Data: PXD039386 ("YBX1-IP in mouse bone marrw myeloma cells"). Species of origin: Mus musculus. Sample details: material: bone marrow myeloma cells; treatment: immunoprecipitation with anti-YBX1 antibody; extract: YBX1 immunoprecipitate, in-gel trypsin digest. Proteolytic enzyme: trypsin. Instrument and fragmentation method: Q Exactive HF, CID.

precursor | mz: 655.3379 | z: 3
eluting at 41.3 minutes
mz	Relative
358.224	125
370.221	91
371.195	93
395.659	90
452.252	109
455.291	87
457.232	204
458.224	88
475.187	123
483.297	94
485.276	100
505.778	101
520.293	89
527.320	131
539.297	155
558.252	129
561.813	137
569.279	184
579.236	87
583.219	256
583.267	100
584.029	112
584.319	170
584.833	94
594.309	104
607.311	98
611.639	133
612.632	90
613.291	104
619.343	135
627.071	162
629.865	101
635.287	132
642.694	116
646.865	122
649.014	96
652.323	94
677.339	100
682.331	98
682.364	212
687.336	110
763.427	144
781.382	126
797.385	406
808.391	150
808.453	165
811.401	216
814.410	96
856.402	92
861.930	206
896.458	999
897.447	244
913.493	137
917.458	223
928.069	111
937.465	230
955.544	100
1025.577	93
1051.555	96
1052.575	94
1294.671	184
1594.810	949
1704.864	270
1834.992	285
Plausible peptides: no confident match
Observed mass: 1962.992 Da